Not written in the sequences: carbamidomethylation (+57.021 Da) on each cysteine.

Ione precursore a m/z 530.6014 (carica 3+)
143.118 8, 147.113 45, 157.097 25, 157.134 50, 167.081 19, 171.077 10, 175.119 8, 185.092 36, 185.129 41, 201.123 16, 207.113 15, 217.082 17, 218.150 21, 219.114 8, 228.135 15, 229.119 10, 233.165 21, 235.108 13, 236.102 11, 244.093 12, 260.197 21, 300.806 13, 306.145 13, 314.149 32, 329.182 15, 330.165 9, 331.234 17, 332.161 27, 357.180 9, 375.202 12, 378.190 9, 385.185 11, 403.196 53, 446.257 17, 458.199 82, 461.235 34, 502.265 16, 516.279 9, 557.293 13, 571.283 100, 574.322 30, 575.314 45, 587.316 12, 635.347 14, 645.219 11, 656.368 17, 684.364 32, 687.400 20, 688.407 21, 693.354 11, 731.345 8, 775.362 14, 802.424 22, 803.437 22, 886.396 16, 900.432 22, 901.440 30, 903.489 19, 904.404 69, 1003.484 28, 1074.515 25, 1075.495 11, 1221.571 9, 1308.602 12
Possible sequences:
* IAPSFAVESME[Dehydrated]DALK (tentative, 50%)
* IAPSFAVES[Dehydrated]MEDALK (doubtful, 25%)
* IAPSFAVESMED[Dehydrated]ALK (doubtful, 10%)
The peaks do not settle the modification site.
Source protein: Carbamoyl-phosphate synthase [ammonia], mitochondrial (Cps1, P07756); Position in protein: 561-575
Annotated peaks, assuming the first:
ion	m/z
y1	147.113
y2	260.197
y3	331.234
y4	446.257
y5	557.293
y7	775.362
y8	904.404
y9	1003.484
y10	1074.515
y11	1221.571
y12	1308.602
b2	185.129
b5	516.279
b6	587.316
y8-18	886.396
a2	157.134
int. SFA	306.145
int. PSF-18	314.149
int. PSF	332.161
int. APSF	403.196
int. PSFAV	502.265

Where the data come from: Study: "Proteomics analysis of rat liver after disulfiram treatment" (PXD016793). Sample origin: Rattus norvegicus. Experimental condition: strain: Sprague-Dawley; material: liver; treatment: none (standard diet alone); dose: 0 mg/kg body weight; medium: standard diet; time: 12 weeks. Cleaved with trypsin. Instrument used: Q Exactive. Fragmentation used: HCD.